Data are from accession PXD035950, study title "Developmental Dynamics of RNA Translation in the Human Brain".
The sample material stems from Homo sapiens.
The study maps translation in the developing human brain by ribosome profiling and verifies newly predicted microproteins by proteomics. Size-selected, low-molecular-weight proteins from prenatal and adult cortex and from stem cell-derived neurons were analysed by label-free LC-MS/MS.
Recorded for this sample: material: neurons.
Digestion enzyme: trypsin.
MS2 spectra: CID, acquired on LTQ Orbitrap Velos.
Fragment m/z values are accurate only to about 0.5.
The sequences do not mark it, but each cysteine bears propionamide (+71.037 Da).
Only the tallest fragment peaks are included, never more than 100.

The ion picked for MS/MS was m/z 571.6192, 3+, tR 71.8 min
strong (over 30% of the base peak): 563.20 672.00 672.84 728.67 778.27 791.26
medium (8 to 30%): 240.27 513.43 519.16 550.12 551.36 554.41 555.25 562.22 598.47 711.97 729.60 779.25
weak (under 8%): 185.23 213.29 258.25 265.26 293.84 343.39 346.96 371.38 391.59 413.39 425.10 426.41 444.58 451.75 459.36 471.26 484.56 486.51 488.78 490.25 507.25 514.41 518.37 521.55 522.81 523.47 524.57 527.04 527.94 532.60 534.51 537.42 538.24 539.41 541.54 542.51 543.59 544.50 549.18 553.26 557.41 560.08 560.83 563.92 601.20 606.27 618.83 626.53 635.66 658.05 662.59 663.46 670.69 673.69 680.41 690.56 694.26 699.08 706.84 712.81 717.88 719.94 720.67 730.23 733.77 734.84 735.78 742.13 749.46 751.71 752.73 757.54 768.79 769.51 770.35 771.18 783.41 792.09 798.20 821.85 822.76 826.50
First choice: ASVLFDTM(+15.99)QHHLALN [0.98]
PTMs: oxidation on M8
Chemical formula: C75H117N21O23S
Monoisotopic mass: 1711.8352 Da
From protein: Microtubule-associated protein 1B (MAP1B, P46821)
Termini: one end was not made by the enzyme
Residues the ladder does not order: A1-S2, D6-L14
Labelled peaks: y(10)(2+) 598.47; y(11)(2+) 672.00; y(12)(2+) 728.67; y(13)(2+) 778.27; y(13)(3+) 519.16; b(5) 518.37; b(14)(2+) 791.26; b(3)-H2O 240.27